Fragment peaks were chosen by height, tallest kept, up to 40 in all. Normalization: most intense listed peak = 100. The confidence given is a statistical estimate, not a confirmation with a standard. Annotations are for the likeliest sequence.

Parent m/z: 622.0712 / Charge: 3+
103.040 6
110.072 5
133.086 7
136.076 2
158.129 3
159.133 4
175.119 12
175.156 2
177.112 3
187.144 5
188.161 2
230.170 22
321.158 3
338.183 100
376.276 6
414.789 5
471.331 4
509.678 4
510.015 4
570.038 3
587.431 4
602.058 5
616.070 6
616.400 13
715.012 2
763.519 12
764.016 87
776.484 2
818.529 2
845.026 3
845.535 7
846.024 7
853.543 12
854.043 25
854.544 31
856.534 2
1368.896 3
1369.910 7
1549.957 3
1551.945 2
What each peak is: 175.119 [y1], 338.183 [y2], 587.431 [b1], 414.789 [b3^2], 471.331 [b4^2], 764.016 [b7^2], 321.158 [y2-NH3], 616.070 [prec-H2O^3], 616.400 [prec-NH3^3], 136.076 [Y immonium], 230.170 [intact tag]
Shortlist:
* (tmt)-K(tmt)LQLIK(tmt)DYR: very strong
Monoisotopic mass: 1863.1914 Da | Explained intensity: 59% | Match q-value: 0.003 | From protein: 14-3-3 protein theta (Ywhaq, P68254) | Observed mass: 1863.192 Da | Order taken from the database: L2-Q3, I5-D7

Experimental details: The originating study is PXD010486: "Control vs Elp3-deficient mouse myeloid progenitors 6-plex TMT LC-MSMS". Taxon: Mus musculus. The study asks how loss of the tRNA-modifying Elongator subunit Elp3 changes the proteome of mouse bone marrow myeloid progenitors. Three pooled control (Elp3fl/fl) and three Elp3-deficient (Elp3fl/fl vav-iCre) samples were labelled with TMT 6-plex, combined and analysed together. FACS-sorted Lin- Sca1- Kit+ cells; RIPA lysis, methanol-chloroform precipitation, TCEP/iodoacetamide, trypsin; TMT 6-plex labelling, offline C18 reversed-phase fractionation into 10 pools; nanoLC C18, Q Exactive Plus, top-20 DDA HCD. Recorded for this sample: material: bone marrow myeloid progenitor cells (Lineage- Sca1- Kit+); genotypes mixed: control (Elp3 floxed) and Elp3-deficient (Elp3 floxed vav-iCre), 3 each. Peptides were generated by digestion with trypsin.